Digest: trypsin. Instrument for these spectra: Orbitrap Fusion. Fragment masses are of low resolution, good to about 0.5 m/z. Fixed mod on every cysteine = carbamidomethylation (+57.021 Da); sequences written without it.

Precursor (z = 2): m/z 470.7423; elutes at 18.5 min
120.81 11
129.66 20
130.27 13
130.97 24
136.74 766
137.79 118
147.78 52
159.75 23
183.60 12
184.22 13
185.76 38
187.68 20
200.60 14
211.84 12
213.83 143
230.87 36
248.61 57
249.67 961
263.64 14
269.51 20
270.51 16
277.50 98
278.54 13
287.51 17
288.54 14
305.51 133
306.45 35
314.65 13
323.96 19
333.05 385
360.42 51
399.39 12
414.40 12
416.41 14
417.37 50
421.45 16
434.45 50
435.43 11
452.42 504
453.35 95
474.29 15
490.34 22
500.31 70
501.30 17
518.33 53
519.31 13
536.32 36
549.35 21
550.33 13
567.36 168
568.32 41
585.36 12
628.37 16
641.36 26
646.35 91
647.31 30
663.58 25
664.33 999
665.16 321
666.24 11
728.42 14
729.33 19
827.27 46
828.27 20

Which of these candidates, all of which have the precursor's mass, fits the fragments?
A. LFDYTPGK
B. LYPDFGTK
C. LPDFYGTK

Best fit: B

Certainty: firm
Fragment assignments: b2 = 277.50, y3 = 305.51, y6 2+ = 333.05, y4-H2O = 434.45, y4 = 452.42, y4 iso1 = 453.35, y5-H2O = 549.35, y5 = 567.36, y5 iso1 = 568.32, y6-H2O = 646.35, y6-H2O iso1 = 647.31, y6 = 664.33, y6 iso1 = 665.16